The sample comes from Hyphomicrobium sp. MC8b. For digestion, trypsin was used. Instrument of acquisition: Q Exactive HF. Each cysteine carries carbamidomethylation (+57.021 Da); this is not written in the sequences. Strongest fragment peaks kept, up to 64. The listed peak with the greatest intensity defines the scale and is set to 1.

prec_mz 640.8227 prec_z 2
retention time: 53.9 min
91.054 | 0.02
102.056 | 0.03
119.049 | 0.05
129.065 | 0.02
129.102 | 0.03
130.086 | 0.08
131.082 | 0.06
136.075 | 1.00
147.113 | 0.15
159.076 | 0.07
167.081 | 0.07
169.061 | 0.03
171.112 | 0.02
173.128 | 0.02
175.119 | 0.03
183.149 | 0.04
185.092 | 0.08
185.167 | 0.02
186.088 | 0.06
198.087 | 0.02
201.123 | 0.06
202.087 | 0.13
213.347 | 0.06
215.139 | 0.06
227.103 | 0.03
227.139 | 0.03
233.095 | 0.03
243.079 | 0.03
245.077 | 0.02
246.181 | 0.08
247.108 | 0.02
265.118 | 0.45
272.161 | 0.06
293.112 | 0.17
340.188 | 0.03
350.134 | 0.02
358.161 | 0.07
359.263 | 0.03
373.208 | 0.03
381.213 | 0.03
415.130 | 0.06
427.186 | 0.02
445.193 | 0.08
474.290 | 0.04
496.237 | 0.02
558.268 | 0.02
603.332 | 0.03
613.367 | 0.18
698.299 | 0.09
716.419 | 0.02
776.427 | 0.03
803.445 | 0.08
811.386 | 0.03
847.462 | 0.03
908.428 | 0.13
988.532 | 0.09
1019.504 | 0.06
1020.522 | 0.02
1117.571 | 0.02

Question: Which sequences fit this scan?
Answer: YEGQSLEDIVK
Chance of being right: 99%

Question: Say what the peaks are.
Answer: 136.075 is Y immonium; 265.118 is a2; 293.112 is b2; 147.113 is y1; 988.532 is y9; 246.181 is y2; 803.445 is y7; 445.193 is SLED internal; 130.086 is y1-NH3; 358.161 is LED internal; 186.088 is GQ internal; 201.123 is SL internal; 474.290 is y4; 102.056 is E immonium; 129.102 is y1-H2O; 603.332 is y5; 359.263 is y3; 716.419 is y6; 1117.571 is y10; 173.128 is SL-CO internal; 350.134 is b3; 245.077 is ED internal

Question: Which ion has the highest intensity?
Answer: Peak m/z 136.075 -> Y immonium: the immonium ion of tyrosine.